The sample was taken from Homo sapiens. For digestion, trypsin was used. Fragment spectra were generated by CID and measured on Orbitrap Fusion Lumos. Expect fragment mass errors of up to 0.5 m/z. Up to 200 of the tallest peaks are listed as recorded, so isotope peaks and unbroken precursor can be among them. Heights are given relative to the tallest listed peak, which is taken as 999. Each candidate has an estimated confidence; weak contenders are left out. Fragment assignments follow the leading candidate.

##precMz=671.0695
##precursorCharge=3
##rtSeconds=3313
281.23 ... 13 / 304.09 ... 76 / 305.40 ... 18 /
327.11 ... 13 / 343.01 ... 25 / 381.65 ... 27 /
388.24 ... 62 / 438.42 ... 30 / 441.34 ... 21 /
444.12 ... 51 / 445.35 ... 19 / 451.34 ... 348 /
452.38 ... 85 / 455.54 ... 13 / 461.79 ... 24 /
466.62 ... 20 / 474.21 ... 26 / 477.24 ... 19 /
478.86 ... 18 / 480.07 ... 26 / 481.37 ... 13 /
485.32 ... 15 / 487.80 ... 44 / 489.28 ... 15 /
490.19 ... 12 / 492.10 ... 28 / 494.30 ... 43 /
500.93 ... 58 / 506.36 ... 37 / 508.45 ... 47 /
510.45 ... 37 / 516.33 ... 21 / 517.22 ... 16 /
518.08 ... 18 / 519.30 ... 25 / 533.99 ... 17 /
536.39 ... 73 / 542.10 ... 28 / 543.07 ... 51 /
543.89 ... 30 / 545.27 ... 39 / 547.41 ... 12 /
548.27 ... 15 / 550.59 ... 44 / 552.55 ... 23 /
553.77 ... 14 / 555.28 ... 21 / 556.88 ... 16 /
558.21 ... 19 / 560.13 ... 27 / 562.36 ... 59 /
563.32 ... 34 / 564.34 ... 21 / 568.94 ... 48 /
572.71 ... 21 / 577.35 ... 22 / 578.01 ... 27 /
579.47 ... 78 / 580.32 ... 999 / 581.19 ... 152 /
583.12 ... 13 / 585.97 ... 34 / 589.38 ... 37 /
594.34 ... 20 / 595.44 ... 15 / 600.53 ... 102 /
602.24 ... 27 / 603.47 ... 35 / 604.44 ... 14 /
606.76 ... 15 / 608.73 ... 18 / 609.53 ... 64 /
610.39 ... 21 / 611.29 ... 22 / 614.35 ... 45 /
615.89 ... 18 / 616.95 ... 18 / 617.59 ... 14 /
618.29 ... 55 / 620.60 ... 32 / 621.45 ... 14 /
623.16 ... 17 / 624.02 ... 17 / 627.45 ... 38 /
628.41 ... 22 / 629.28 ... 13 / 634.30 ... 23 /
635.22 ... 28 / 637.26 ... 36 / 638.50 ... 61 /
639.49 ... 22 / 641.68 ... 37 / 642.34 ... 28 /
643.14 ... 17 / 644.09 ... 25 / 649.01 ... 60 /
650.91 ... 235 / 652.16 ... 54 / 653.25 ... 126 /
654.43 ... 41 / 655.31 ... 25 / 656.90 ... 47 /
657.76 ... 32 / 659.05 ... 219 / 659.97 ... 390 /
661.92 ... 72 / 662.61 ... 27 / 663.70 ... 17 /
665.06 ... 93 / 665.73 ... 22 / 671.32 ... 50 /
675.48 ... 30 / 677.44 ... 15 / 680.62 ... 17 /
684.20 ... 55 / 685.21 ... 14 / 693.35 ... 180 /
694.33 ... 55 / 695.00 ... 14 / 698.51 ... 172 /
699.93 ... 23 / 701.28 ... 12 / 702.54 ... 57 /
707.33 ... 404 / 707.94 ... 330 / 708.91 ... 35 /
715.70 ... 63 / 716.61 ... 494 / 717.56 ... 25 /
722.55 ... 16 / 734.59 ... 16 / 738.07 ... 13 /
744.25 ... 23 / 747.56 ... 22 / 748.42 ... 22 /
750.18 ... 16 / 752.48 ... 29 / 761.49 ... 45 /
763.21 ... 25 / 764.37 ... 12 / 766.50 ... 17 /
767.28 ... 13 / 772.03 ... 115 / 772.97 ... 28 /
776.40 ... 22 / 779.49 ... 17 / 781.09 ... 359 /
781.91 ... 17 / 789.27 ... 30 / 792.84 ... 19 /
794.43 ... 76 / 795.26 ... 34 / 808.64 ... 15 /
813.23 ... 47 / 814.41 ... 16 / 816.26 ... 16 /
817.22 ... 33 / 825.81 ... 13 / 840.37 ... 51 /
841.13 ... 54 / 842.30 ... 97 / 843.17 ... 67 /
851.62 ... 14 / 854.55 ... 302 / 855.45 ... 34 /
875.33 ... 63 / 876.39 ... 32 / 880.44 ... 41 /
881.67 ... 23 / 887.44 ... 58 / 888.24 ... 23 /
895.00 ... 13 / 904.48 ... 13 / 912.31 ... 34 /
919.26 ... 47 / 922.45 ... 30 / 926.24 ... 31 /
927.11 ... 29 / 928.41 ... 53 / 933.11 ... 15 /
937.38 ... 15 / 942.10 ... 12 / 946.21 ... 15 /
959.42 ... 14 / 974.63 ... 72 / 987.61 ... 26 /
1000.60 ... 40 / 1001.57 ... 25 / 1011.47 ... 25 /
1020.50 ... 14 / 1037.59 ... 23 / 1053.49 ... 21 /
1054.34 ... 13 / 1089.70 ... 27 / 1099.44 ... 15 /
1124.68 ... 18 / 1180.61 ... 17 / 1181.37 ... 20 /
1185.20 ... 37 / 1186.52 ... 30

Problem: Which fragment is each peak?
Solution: 451.34: y1 | 452.38: y1+i | 580.32: y2 | 581.19: y2+i | 600.53: b8-H2O^2 | 650.91: b9-H2O^2 | 659.97: b9^2 | 665.06: precursor-H2O^3 | 693.35: y3 | 694.33: y3+i | 707.33: b10-H2O^2 | 716.61: b10^2 | 772.03: b11-H2O^2 | 781.09: b11^2 | 794.43: y4 | 795.26: y4+i | 922.45: y5 | 974.63: b6 | 1037.59: y6 | 1089.70: b7

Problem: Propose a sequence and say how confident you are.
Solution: TK(+304.21)DLIVDQTIEK(+304.21)
Match probability: 90%
Alternative assignments: TK(+304.21)DLLVDQTIEK(+304.21) 10%
The I/L forms fit the peaks equally well.

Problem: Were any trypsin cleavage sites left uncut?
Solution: Cleavage was missed after K2, for a total of 1.

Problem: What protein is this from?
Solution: Protein numb homolog (NUMB, P49757), residues 102 to 113 (not unique: other genes encoding it, 1).